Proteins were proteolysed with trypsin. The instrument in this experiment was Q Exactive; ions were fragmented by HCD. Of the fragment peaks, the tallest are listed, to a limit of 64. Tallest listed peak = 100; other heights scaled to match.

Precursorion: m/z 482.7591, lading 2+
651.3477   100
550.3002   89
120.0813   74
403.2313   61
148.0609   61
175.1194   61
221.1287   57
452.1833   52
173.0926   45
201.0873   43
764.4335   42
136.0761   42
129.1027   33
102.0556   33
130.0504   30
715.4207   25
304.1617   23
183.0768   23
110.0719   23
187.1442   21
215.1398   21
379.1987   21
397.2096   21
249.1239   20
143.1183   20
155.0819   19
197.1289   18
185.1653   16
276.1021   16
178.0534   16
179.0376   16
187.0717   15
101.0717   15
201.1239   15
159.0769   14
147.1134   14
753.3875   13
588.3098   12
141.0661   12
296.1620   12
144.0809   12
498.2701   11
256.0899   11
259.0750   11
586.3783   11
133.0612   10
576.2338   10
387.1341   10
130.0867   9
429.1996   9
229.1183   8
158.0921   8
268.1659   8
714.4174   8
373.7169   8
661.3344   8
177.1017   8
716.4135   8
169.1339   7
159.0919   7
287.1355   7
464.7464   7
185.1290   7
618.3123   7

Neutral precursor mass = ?
Result 963.504 Da; calc: (m/z − 1.00728) × 2.

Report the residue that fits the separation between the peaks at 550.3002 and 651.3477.
The difference is 101.0475, which corresponds to threonine (T), residue mass 101.0477.

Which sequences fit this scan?
EALTFVER
Probability correct: 99%

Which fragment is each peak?
102.0556 a(1)+
120.0813 Imm-F
158.0921 y(1)-NH3+
173.0926 a(2)+
175.1194 y(1)+
183.0768 b(2)-H2O+
185.1290 int. AL
187.1442 int. LT-CO
197.1289 int. LT-H2O
201.0873 b(2)+
201.1239 int. VE-CO
215.1398 int. LT
221.1287 int. TF-CO
229.1183 int. VE
249.1239 int. TF
287.1355 y(2)-NH3+
296.1620 b(3)-H2O+
304.1617 y(2)+
373.7169 y(6)-H2O++
397.2096 b(4)-H2O+
403.2313 y(3)+
550.3002 y(4)+
651.3477 y(5)+
764.4335 y(6)+